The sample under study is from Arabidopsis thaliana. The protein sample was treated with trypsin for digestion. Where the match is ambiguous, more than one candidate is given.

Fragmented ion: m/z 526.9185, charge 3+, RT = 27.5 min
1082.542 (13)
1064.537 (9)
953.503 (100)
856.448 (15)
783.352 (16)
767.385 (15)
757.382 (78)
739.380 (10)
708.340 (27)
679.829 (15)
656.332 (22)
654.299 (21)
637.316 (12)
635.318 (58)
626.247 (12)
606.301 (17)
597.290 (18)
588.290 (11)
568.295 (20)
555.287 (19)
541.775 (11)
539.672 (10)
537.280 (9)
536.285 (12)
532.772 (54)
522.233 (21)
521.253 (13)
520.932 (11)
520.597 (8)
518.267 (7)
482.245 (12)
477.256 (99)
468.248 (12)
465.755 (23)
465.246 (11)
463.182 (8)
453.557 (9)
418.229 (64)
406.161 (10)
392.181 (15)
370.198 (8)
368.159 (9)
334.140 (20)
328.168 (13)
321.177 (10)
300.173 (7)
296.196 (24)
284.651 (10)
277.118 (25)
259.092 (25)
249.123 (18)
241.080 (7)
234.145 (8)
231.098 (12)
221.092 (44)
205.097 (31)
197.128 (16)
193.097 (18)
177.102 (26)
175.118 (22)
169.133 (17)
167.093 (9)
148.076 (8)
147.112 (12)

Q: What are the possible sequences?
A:
1. YGFEEPVTTHPSSK - 0.99

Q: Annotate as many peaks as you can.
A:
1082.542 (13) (y10)
1064.537 (9) (y10-H2O)
953.503 (100) (y9)
856.448 (15) (y8)
783.352 (16) (?)
767.385 (15) (?)
757.382 (78) (y7)
739.380 (10) (y7-H2O)
708.340 (27) (y13²⁺)
679.829 (15) (y12²⁺)
656.332 (22) (y6)
654.299 (21) (?)
637.316 (12) (?)
635.318 (58) (?)
626.247 (12) (b5)
606.301 (17) (y11²⁺)
597.290 (18) (y11-H2O²⁺)
588.290 (11) (?)
568.295 (20) (?)
555.287 (19) (y5)
541.775 (11) (y10²⁺)
539.672 (10) (?)
537.280 (9) (y5-H2O)
536.285 (12) (internal PVTTH)
532.772 (54) (y10-H2O²⁺)
522.233 (21) (?)
521.253 (13) (?)
520.932 (11) (?)
520.597 (8) (?)
518.267 (7) (?)
482.245 (12) (?)
477.256 (99) (y9²⁺)
468.248 (12) (y9-H2O²⁺)
465.755 (23) (?)
465.246 (11) (?)
463.182 (8) (internal GFEE)
453.557 (9) (y12³⁺)
418.229 (64) (y4)
406.161 (10) (internal FEE)
392.181 (15) (?)
370.198 (8) (?)
368.159 (9) (b3)
334.140 (20) (internal GFE)
328.168 (13) (?)
321.177 (10) (y3)
300.173 (7) (?)
296.196 (24) (?)
284.651 (10) (?)
277.118 (25) (internal FE)
259.092 (25) (internal EE)
249.123 (18) (internal FE-CO)
241.080 (7) (internal EE-H2O)
234.145 (8) (y2)
231.098 (12) (internal EE-CO)
221.092 (44) (b2)
205.097 (31) (internal GF)
197.128 (16) (internal PV)
193.097 (18) (a2)
177.102 (26) (internal GF-CO)
175.118 (22) (?)
169.133 (17) (internal PV-CO)
167.093 (9) (?)
148.076 (8) (?)
147.112 (12) (y1)